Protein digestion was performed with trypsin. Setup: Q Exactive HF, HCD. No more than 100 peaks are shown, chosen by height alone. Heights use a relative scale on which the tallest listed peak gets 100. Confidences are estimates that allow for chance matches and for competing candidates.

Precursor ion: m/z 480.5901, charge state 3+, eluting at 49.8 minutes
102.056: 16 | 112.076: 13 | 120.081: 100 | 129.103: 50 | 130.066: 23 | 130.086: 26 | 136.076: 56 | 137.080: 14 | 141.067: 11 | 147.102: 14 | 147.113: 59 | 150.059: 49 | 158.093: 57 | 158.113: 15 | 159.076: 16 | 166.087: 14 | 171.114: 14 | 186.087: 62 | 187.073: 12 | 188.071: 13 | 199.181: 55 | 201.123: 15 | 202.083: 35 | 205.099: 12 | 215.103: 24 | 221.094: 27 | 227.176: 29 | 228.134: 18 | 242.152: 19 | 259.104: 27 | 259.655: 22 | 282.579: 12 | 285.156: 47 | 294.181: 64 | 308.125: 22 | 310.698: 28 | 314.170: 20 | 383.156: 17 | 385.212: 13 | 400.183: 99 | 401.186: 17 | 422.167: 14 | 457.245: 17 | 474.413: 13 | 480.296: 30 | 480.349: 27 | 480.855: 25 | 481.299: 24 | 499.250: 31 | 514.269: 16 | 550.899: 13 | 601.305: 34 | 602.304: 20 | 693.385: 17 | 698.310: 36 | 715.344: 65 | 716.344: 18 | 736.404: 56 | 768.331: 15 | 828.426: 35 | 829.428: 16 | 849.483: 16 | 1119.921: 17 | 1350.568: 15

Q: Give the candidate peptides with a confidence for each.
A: NAVDVIINSGYFK (99%)

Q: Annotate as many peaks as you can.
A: Imm-F = 120.08, y1-H2O = 129.10, y1-NH3 = 130.09, Imm-Y = 136.08, Imm-Y iso1 = 137.08, y1 = 147.11, a2 = 158.09, AV internal = 171.11, b2 = 186.09, II-CO internal = 199.18, NS internal = 202.08, VD internal = 215.10, GY internal = 221.09, II internal = 227.18, IN internal = 228.13, NSG internal = 259.10, b3 = 285.16, y2 = 294.18, SGY internal = 308.13, VDV internal = 314.17, b4-NH3 = 383.16, b4 = 400.18, b4 iso1 = 401.19, NSGY internal = 422.17, y3 = 457.25, b5 = 499.25, y4 = 514.27, y5 = 601.31, y5 iso1 = 602.30, y6-NH3 = 698.31, y6 = 715.34, y6 iso1 = 716.34, y7 = 828.43, y7 iso1 = 829.43

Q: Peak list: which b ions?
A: b2, b3, b4 and b5.

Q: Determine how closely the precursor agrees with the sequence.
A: The deviation from the calculated m/z of 480.5892 is +2.0 ppm.

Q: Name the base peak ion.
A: For m/z 120.081, the assignment is Imm-F: the immonium ion of phenylalanine.